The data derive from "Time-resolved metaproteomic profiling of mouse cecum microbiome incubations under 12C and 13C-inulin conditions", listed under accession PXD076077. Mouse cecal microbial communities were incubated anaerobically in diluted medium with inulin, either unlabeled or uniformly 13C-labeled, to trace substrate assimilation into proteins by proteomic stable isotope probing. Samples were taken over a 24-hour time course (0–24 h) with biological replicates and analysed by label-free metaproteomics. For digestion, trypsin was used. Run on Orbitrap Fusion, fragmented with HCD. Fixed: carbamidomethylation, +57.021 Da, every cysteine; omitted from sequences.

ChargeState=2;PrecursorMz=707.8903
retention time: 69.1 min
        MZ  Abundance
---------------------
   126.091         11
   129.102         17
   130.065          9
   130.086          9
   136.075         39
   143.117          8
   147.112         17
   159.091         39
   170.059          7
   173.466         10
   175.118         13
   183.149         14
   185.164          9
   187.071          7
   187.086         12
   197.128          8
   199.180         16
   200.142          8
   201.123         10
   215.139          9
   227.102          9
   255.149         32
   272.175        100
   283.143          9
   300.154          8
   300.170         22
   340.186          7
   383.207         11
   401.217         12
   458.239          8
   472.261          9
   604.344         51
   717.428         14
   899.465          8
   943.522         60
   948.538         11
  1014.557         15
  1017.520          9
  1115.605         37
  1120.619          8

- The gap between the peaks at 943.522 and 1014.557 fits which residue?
  The match is alanine (A): gap 71.035, residue mass 71.037.

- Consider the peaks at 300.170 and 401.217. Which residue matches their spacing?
  The spacing comes out at 101.047. That corresponds to threonine (T), residue mass 101.048.

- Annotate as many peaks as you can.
  y1 +K at 147.112, y6 at 604.344, y7 +L at 717.428, y9 +PE at 943.522, y10 +A at 1014.557, y11 +T at 1115.605, b2 +WI at 300.170, b3 +T at 401.217, y1-H2O at 129.102, y1-NH3 at 130.086, b3-H2O at 383.207, a2 at 272.175, internal IT-H2O at 197.128, internal IT at 215.139, internal PE at 227.102, internal PEL at 340.186, internal PFGGV at 458.239, immonium W at 159.091

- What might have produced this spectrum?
  WITAPELPFGGVK (almost certain)

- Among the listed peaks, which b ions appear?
  b2 and b3.

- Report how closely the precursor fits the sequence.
  The theoretical m/z is 707.8901, which gives an error of +0.3 ppm.

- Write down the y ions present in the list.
  y1, y6, y7, y9, y10 and y11.

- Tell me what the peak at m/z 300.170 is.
  m/z 300.170 is assigned as b2, that is, the first 2 residues (WI), charge 1+.